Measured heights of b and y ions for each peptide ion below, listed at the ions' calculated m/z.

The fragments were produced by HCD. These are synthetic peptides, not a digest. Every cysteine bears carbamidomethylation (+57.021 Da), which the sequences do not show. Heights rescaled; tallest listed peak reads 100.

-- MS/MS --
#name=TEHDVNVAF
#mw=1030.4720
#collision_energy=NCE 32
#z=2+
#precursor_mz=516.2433
166.086 / 74 y1
237.123 / 25 y2
348.651 / 10 b6++
368.156 / 7 b3
398.185 / 7 b7++
483.183 / 19 b4
582.252 / 23 b5
696.295 / 100 b6
795.363 / 55 b7
866.400 / 13 b8

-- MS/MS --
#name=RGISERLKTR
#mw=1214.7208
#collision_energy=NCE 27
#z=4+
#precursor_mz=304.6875
175.119 / 18 y1
214.130 / 37 b2
276.167 / 13 y2
327.214 / 18 b3
350.198 / 14 b6++
401.748 / 15 y6++
445.264 / 100 y7++

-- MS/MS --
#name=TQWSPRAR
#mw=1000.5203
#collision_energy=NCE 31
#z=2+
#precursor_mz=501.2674
175.119 / 34 y1
230.114 / 100 b2
246.156 / 8 y2
250.159 / 6 y4++
293.675 / 11 y5++
386.714 / 33 y6++
416.193 / 10 b3
450.744 / 29 y7++
499.310 / 24 y4
503.225 / 6 b4
586.342 / 30 y5
756.379 / 43 b6
772.421 / 59 y6
827.416 / 12 b7

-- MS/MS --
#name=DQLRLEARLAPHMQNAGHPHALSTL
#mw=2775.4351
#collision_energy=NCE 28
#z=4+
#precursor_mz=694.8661
132.102 / 55 y1
233.150 / 59 y2
553.963 / 54 b14+++
583.836 / 14 b10++
591.977 / 31 b15+++
615.656 / 21 b16+++
634.664 / 23 b17+++
641.362 / 21 y6
651.008 / 24 y18+++
674.687 / 20 y19+++
680.350 / 66 b18+++
688.841 / 21 y13++
700.891 / 100 b12++
738.414 / 35 y7
755.395 / 36 y21+++
755.405 / 36 b6
758.387 / 54 b20+++
766.412 / 35 b13++
782.066 / 67 b21+++
819.761 / 66 b22+++
830.441 / 17 b14++
848.772 / 34 b23+++
882.454 / 17 b24+++
951.492 / 49 b17++
1020.021 / 49 b18++

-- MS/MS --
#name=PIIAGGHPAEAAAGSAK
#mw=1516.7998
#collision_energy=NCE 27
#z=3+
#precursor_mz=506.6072
147.113 / 7 y1
211.144 / 37 b2
218.150 / 1 y2
323.687 / 4 b7++
324.228 / 6 b3
395.265 / 2 b4
407.732 / 4 b9++
433.241 / 2 y5
436.727 / 22 y10++
504.278 / 3 y6
505.257 / 4 y11++
562.278 / 17 y13++
575.315 / 4 y7
597.797 / 43 y14++
646.367 / 6 b7
654.339 / 100 y15++
704.357 / 6 y8
710.881 / 16 y16++
872.447 / 13 y10

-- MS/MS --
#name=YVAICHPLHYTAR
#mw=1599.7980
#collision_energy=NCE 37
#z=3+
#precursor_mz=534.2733
175.119 / 26 y1
263.139 / 8 b2
324.167 / 4 y5++
429.235 / 5 y7++
497.764 / 4 y8++
510.267 / 5 y4
577.780 / 7 y9++
647.326 / 19 y5
669.840 / 13 y11++
760.410 / 6 y6
857.463 / 100 y7
994.522 / 16 y8
1154.552 / 7 y9

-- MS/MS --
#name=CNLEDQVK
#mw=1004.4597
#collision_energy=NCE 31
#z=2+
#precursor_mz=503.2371
147.113 / 78 y1
246.181 / 24 y2
275.081 / 73 b2
366.200 / 2 y6++
374.240 / 17 y3
388.165 / 20 b3
489.267 / 71 y4
517.208 / 5 b4
618.309 / 91 y5
632.234 / 7 b5
731.393 / 100 y6
760.293 / 1 b6
845.436 / 36 y7